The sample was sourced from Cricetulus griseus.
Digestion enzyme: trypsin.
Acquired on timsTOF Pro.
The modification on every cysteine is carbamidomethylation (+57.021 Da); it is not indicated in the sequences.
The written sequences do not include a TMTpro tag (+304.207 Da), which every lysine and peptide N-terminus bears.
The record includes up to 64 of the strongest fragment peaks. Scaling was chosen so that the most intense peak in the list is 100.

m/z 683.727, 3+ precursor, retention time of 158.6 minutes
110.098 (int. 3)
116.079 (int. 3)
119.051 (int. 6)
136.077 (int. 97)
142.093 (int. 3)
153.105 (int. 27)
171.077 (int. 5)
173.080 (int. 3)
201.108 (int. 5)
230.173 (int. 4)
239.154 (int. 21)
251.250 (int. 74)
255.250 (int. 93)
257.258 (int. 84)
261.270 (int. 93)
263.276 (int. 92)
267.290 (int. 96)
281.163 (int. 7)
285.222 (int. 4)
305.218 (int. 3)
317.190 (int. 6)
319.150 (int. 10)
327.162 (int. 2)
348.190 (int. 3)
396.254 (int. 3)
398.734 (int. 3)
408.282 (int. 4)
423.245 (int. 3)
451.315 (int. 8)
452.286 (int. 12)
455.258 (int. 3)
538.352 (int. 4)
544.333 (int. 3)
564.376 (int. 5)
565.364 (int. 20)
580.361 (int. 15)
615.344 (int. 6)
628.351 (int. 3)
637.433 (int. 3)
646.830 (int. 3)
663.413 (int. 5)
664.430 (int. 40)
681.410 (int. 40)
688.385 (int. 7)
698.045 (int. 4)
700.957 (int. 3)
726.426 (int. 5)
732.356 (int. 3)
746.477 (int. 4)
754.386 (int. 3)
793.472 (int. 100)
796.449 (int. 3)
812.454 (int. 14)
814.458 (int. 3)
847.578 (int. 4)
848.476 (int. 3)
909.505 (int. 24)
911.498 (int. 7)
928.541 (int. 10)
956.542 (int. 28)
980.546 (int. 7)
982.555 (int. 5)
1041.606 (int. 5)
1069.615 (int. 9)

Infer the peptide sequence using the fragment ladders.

The 3+ precursor at m/z 683.727 corresponds to a neutral mass of 2048.159 Da.

y ladder, read from the C-terminal end, beginning with water plus a proton (19.018):
y1 451.315: +432.297 = K(+304.21)
y2 580.361: +129.046 = E
y3 681.410: +101.049 = T
y4 812.454: +131.044 = M
y5 909.505: +97.051 = P
y6 980.546: +71.041 = A
What remains between the final y ion and the whole peptide (MH+)? 1068.62 = a stretch of undetermined residues

b ladder, read from the N-terminal end, beginning with a proton (1.007):
b1 452.286: +451.279 = F with the terminal +304.21
b2 565.364: +113.078 = L/I
b3 664.430: +99.066 = V
b4 793.472: +129.042 = E
b5 956.542: +163.070 = Y
b6 1069.615: +113.073 = L/I

This spectrum was matched to FLVEYIAPMTEK, which has a computed mass of 2048.151 Da. Note that the steps do not separate L from I.

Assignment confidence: firm, 99%
Fragment matches: {"imm(Y)": 136.077, "int. YIA": 348.190, "y1": 451.315, "b1": 452.286, "y5^2+": 455.258, "b2": 565.364, "y2": 580.361, "b3": 664.430, "y3": 681.410, "b4": 793.472, "y4": 812.454, "y5": 909.505, "a5": 928.541, "b5": 956.542, "y6": 980.546, "b6": 1069.615}